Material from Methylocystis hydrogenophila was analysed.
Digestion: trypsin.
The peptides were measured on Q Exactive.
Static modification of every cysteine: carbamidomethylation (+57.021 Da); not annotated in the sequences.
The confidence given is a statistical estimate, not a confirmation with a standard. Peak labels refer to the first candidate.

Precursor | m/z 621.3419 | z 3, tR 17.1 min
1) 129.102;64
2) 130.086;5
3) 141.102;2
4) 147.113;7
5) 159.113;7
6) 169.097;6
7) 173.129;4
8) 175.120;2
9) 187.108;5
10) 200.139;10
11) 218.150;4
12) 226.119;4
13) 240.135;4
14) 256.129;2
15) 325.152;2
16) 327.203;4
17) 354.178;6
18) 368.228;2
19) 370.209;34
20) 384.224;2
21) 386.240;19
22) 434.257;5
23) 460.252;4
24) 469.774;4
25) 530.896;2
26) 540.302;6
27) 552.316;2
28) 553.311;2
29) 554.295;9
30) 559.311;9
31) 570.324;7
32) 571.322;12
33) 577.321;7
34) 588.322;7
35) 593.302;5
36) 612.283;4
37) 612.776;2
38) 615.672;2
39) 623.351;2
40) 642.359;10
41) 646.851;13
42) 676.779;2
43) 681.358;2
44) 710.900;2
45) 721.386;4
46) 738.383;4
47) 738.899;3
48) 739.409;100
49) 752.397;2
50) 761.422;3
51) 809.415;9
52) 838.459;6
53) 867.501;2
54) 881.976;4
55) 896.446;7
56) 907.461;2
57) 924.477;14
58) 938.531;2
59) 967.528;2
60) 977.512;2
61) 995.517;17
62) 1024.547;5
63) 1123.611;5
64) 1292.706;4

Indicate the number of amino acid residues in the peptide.
Residues: 20.

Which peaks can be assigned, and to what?
129.102 [y1-H2O], 130.086 [y1-NH3], 147.113 [y1], 159.113 [a2], 169.097 [b2-H2O], 187.108 [b2], 200.139 [y2-H2O], 218.150 [y2], 226.119 [b3-H2O], 240.135 [internal-PAA], 256.129 [internal-GPT], 327.203 [internal-PTK], 354.178 [internal-PAGQ], 368.228 [y4-H2O], 370.209 [y8++], 384.224 [internal-GPTK], 386.240 [y4], 434.257 [y9++], 469.774 [y10++], 540.302 [y17+++], 552.316 [b6-H2O], 554.295 [y6-NH3], 559.311 [y18+++], 570.324 [b6], 571.322 [y6], 588.322 [y19+++], 615.672 [precursor-NH3+++], 642.359 [y7], 646.851 [y14++], 710.900 [y15++], 721.386 [b8-NH3], 738.899 [b16++], 739.409 [y8], 761.422 [y16++], 838.459 [y18++], 867.501 [y9], 881.976 [y19++], 907.461 [b10-NH3], 924.477 [b10], 967.528 [a11], 977.512 [b11-H2O], 995.517 [b11], 1123.611 [b12], 1292.706 [y14]

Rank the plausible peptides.
VSGPTKPAADAKPAGQPAAK
Match probability: 0.99